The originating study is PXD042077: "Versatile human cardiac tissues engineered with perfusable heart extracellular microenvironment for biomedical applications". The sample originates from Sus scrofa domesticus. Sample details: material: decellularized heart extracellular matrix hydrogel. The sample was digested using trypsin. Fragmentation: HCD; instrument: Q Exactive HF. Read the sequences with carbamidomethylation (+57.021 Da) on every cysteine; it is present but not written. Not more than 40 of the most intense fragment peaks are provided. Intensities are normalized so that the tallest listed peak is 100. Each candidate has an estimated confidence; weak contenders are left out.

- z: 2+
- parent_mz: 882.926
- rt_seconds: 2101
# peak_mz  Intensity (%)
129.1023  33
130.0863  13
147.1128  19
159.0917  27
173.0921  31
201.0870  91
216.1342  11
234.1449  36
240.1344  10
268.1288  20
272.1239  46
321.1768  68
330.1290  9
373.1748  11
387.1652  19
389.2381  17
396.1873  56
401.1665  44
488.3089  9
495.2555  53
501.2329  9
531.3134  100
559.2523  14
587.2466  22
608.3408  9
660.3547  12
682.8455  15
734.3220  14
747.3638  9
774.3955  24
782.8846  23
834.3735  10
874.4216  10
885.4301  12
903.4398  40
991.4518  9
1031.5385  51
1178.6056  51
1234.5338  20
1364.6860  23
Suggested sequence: AEAEWFKENEPLSSK
Estimated confidence: almost certain, 99%
Could also be: n/a
Modified residues: none; Calculated mass: 1763.8366 Da; Bonds covered: 12 of 14; Precursor neutral mass: 1763.837 Da
Fragment annotation: y1-H2O 129.10 | y1-NH3 130.09 | y1 147.11 | Imm-W 159.09 | a2 173.09 | b2 201.09 | y2-H2O 216.13 | y2 234.14 | b3 272.12 | y3 321.18 | internal EAE 330.13 | a4 373.17 | internal AEW 387.17 | b4 401.17 | internal KENE 501.23 | y5 531.31 | a5 559.25 | b5 587.25 | y6 660.35 | y11^2+ 682.85 | y12^2+ 747.36 | y7 774.40 | y13^2+ 782.88 | y8-H2O 885.43 | y8 903.44 | b8 991.45 | y9 1031.54 | y10 1178.61 | b10 1234.53 | y11 1364.69